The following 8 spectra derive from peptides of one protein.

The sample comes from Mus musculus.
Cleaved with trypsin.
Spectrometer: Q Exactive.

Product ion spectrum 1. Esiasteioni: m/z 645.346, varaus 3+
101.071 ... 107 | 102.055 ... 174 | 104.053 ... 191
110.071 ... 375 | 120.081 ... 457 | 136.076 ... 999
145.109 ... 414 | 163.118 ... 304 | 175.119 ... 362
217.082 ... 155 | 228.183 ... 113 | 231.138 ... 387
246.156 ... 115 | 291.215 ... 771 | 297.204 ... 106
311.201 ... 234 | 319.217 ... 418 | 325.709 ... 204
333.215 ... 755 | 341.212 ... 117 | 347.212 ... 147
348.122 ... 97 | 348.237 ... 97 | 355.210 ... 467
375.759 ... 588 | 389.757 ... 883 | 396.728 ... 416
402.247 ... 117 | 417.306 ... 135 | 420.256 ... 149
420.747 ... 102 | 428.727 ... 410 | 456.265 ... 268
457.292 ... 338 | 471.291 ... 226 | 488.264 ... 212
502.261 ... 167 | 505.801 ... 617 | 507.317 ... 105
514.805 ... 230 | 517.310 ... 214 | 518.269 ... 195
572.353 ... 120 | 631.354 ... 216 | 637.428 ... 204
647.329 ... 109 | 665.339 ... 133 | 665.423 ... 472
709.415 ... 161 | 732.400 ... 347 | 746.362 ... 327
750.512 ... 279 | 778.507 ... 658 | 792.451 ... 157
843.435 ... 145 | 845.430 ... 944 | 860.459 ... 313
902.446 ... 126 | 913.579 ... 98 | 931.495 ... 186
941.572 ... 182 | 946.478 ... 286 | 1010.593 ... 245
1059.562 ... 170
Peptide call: (+144.10)-K(+144.10)YEM(+15.99)FAQTLQQSR
Posterior probability: 90%
Fragment ions: 101.071 is Imm-Q | 102.055 is Imm-E | 104.053 is Imm-M | 120.081 is Imm-F | 136.076 is Imm-Y | 145.109 is intact tag | 175.119 is y1+ | 355.210 is b3++ | 417.306 is b1+ | 428.727 is b4++ | 502.261 is b5++ | 518.269 is y4+ | 631.354 is y5+ | 709.415 is b3+ | 732.400 is y6+ | 792.451 is b4-CH4SO+ | 843.435 is y7-NH3+ | 860.459 is y7+ | 931.495 is y8+

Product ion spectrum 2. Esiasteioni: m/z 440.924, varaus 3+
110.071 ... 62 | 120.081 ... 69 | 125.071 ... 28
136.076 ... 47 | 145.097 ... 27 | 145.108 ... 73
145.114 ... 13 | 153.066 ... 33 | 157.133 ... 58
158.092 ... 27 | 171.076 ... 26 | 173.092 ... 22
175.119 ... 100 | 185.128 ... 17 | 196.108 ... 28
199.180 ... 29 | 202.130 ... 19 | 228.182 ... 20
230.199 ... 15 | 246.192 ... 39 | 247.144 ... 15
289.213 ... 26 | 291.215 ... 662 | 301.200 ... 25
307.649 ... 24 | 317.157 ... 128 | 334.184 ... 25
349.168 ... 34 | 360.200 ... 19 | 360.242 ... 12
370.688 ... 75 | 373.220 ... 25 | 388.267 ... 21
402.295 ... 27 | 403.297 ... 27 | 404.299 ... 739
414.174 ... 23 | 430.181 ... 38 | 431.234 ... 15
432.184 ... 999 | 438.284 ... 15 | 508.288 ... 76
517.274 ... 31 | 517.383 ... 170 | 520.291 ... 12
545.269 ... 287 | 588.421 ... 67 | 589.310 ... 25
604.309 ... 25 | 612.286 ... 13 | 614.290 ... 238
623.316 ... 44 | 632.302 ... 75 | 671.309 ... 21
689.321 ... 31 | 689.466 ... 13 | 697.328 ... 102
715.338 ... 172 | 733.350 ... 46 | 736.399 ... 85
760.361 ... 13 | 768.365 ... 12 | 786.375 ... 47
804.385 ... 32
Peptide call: (+144.10)-GDDLSTAILK(+144.10)
Posterior probability: 99%
Fragment ions: 145.097 is internal TA-CO | 145.108 is intact tag | 157.133 is internal AI-CO | 173.092 is internal TA | 185.128 is internal AI | 202.130 is b1+ | 291.215 is y1+ | 317.157 is b2+ | 404.299 is y2+ | 414.174 is b3-H2O+ | 432.184 is b3+ | 517.274 is a4+ | 517.383 is y3+ | 545.269 is b4+ | 588.421 is y4+ | 604.309 is a5+ | 614.290 is b5-H2O+ | 632.302 is b5+ | 689.466 is y5+ | 715.338 is b6-H2O+ | 733.350 is b6+ | 786.375 is b7-H2O+ | 804.385 is b7+

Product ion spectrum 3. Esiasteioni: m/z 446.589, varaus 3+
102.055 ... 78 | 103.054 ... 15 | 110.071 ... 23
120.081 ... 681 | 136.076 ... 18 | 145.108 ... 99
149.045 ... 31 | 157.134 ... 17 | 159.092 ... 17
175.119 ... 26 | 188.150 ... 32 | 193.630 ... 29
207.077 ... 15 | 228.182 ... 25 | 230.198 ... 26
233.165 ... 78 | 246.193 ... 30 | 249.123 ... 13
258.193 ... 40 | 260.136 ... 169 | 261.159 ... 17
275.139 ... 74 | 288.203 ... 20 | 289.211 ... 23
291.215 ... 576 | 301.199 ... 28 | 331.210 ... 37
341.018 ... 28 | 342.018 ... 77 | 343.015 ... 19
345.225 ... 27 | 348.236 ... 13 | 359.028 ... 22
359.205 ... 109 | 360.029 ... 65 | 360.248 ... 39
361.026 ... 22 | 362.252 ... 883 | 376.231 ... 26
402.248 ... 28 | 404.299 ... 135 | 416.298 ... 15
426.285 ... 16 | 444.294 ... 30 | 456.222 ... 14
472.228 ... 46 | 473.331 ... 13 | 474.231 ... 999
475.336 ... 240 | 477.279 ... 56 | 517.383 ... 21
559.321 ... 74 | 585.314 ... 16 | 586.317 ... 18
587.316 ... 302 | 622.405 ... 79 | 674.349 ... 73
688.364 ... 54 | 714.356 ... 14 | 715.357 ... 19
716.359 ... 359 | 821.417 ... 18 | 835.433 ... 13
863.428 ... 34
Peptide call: (+144.10)-DVDLEFLAK(+144.10)
Posterior probability: 99%
Fragment ions: 102.055 is Imm-E | 120.081 is Imm-F | 145.108 is intact tag | 233.165 is internal FL-CO | 260.136 is b1+ | 261.159 is internal FL | 291.215 is y1+ | 331.210 is a2+ | 345.225 is y2-NH3+ | 359.205 is b2+ | 362.252 is y2+ | 376.231 is y5++ | 456.222 is b3-H2O+ | 474.231 is b3+ | 475.336 is y3+ | 559.321 is a4+ | 587.316 is b4+ | 622.405 is y4+ | 688.364 is a5+ | 716.359 is b5+ | 835.433 is a6+ | 863.428 is b6+

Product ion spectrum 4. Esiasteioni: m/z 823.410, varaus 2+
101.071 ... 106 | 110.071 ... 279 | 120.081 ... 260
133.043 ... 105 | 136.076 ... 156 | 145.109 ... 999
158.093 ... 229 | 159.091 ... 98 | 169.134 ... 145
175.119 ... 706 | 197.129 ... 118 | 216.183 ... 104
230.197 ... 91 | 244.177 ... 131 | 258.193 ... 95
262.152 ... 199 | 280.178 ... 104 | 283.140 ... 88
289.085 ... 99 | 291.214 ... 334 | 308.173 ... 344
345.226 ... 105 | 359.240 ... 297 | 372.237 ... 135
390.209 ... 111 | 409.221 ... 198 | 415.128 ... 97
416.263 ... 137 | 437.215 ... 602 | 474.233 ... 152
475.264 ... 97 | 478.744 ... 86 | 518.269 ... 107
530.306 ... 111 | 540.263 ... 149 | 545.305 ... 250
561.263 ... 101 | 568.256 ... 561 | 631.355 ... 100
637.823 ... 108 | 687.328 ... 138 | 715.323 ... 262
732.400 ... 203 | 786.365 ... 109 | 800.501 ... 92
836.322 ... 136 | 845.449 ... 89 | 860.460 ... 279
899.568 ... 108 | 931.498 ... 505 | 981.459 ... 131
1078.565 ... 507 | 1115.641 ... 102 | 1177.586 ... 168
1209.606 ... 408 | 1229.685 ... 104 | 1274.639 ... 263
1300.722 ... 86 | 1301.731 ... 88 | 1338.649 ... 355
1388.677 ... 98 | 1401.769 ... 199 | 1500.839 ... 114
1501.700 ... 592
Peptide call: (+144.10)-YEMFAQTLQQSR
Posterior probability: 99%
Fragment ions: 101.071 is Imm-Q | 120.081 is Imm-F | 136.076 is Imm-Y | 145.109 is intact tag | 158.093 is y1-NH3+ | 175.119 is y1+ | 262.152 is y2+ | 280.178 is a1+ | 308.173 is b1+ | 390.209 is y3+ | 409.221 is a2+ | 437.215 is b2+ | 518.269 is y4+ | 540.263 is a3+ | 568.256 is b3+ | 631.355 is y5+ | 687.328 is a4+ | 715.323 is b4+ | 732.400 is y6+ | 786.365 is b5+ | 860.460 is y7+ | 931.498 is y8+ | 1078.565 is y9+ | 1209.606 is y10+ | 1338.649 is y11+

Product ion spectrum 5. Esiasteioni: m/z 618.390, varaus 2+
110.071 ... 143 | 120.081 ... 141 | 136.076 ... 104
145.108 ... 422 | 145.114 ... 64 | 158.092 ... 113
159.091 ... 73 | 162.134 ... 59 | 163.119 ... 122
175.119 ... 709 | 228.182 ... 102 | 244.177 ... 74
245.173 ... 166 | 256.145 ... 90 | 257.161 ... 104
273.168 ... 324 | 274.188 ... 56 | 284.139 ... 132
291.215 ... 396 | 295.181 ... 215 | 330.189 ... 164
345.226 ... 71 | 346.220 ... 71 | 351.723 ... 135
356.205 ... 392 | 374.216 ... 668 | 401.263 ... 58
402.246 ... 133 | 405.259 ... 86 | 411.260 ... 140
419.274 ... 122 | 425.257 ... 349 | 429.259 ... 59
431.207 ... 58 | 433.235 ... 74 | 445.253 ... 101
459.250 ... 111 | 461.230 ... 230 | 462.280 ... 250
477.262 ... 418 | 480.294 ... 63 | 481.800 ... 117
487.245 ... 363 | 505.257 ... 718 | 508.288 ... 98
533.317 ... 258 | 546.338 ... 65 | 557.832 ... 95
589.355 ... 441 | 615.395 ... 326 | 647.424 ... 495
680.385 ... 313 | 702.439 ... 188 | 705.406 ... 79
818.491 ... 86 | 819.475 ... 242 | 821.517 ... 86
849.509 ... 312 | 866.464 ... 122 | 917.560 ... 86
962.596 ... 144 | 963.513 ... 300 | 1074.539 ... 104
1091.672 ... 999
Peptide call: (+144.10)-K(+144.10)GDIFLVR
Posterior probability: 99%
Fragment ions: 120.081 is Imm-F | 145.108 is intact tag | 158.092 is y1-NH3+ | 175.119 is y1+ | 257.161 is y2-NH3+ | 274.188 is y2+ | 351.723 is b4++ | 425.257 is b5++ | 481.800 is b6++ | 589.355 is b3+ | 647.424 is y5+ | 702.439 is b4+ | 819.475 is y7+ | 821.517 is a5+ | 849.509 is b5+ | 962.596 is b6+

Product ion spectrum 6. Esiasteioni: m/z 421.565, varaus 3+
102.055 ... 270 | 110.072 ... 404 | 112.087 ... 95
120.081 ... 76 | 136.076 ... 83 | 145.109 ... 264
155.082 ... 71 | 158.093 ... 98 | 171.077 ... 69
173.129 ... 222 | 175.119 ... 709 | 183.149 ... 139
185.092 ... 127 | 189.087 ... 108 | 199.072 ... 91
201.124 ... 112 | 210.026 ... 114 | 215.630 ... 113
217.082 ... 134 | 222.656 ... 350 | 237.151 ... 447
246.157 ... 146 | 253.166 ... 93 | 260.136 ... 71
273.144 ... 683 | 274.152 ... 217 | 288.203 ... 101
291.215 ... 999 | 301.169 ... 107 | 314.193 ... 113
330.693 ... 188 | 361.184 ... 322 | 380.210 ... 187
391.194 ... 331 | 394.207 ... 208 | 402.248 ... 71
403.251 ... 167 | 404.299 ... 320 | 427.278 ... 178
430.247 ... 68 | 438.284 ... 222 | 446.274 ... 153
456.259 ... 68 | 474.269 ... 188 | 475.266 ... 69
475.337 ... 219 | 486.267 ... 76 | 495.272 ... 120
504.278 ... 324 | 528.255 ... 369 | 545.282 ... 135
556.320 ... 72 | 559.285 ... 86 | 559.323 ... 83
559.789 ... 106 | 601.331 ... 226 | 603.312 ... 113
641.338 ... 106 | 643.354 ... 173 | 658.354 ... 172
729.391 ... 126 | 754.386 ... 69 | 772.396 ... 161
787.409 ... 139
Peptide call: (+144.10)-ESIESEIRR
Posterior probability: 99%
Fragment ions: 102.055 is Imm-E | 112.087 is Imm-R-NH3 | 145.109 is intact tag | 158.093 is y1-NH3+ | 175.119 is y1+ | 222.656 is y3++ | 246.157 is a1+ | 274.152 is b1+ | 314.193 is y2-NH3+ | 330.693 is y5++ | 361.184 is b2+ | 427.278 is y3-NH3+ | 446.274 is a3+ | 456.259 is b3-H2O+ | 474.269 is b3+ | 486.267 is y8-H2O++ | 495.272 is y8++ | 556.320 is y4-NH3+ | 603.312 is b4+ | 643.354 is y5-NH3+ | 772.396 is y6-NH3+

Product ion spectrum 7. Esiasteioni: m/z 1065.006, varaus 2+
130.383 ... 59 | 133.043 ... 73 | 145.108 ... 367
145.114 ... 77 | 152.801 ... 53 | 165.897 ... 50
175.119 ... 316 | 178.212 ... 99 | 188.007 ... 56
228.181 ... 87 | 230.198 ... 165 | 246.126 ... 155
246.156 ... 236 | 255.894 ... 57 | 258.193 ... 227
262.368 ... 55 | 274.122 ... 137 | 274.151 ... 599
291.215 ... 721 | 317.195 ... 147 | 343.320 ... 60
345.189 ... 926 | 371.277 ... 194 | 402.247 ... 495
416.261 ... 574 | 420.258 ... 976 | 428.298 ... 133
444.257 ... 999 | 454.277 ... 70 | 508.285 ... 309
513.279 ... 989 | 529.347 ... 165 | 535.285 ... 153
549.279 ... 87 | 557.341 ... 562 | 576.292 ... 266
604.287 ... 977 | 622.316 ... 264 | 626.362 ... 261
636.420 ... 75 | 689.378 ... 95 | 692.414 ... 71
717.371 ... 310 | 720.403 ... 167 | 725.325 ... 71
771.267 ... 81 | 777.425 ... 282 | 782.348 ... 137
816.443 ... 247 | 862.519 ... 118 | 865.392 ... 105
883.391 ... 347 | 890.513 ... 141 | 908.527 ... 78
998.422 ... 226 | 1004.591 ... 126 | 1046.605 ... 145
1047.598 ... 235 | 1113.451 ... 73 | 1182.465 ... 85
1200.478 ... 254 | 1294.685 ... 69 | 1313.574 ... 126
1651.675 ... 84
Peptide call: (+144.10)-EAVC(+57.02)IVLSDDTC(+57.02)SDEK(+144.10)
Posterior probability: 99%
Fragment ions: 133.043 is Imm-C(cam) | 145.108 is intact tag | 246.126 is internal C(+57.02)I-CO | 246.156 is a1+ | 274.122 is internal C(+57.02)I | 274.151 is b1+ | 291.215 is y1+ | 317.195 is a2+ | 345.189 is b2+ | 402.247 is y2-H2O+ | 416.261 is a3+ | 420.258 is y2+ | 444.257 is b3+ | 535.285 is y3+ | 576.292 is a4+ | 604.287 is b4+ | 622.316 is y4+ | 689.378 is a5+ | 717.371 is b5+ | 782.348 is y5+ | 816.443 is b6+ | 865.392 is y6-H2O+ | 883.391 is y6+ | 998.422 is y7+ | 1113.451 is y8+ | 1182.465 is y9-H2O+ | 1200.478 is y9+ | 1313.574 is y10+

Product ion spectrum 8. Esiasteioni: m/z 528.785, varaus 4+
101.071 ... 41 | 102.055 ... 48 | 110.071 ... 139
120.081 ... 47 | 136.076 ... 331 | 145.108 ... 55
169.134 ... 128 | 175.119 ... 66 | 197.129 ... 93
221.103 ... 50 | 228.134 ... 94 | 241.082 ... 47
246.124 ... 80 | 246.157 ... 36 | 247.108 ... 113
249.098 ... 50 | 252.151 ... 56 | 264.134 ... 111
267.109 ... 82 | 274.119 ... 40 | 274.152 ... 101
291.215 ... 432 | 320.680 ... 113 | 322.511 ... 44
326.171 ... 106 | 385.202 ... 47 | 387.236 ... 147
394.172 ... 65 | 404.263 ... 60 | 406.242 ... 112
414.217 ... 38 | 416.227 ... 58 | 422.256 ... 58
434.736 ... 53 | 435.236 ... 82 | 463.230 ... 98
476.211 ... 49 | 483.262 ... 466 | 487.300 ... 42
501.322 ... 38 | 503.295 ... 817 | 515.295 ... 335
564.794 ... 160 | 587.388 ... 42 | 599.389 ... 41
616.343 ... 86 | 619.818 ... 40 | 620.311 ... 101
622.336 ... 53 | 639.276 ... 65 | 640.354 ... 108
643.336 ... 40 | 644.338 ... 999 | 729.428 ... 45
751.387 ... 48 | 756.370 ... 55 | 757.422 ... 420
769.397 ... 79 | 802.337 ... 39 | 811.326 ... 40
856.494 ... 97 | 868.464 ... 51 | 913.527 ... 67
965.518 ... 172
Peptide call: (+144.10)-ELQELVQYPVEHPDK(+144.10)
Posterior probability: 99%
Fragment ions: 101.071 is Imm-Q | 102.055 is Imm-E | 110.071 is Imm-H | 136.076 is Imm-Y | 145.108 is intact tag | 169.134 is internal PV-CO | 197.129 is internal PV | 228.134 is internal VQ | 246.157 is a1+ | 249.098 is internal EH-H2O | 252.151 is y3++ | 267.109 is internal EH | 274.152 is b1+ | 291.215 is y1+ | 320.680 is y4++ | 322.511 is y7+++ | 326.171 is internal PVE | 385.202 is y5++ | 387.236 is b2+ | 406.242 is y2+ | 434.736 is y6++ | 463.230 is internal PVEH | 483.262 is y7++ | 487.300 is a3+ | 503.295 is y3+ | 515.295 is b3+ | 564.794 is y8++ | 616.343 is a4+ | 619.818 is y9-H2O++ | 620.311 is y9-NH3++ | 640.354 is y4+ | 644.338 is b4+ | 729.428 is a5+ | 751.387 is y5-H2O+ | 757.422 is b5+ | 769.397 is y5+ | 856.494 is b6+ | 868.464 is y6+ | 965.518 is y7+

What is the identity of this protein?
Transitional endoplasmic reticulum ATPase (Vcp, Q01853).

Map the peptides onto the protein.
GDDLSTAILK (9-18), EAVCIVLSDDTCSDEK (66-81), KGDIFLVR (148-155), ELQELVQYPVEHPDK (488-502), DVDLEFLAK (669-677), ESIESEIRR (701-709), KYEMFAQTLQQSR (754-766), YEMFAQTLQQSR (755-766).

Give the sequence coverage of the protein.
Covered residues: 80/806 (10%).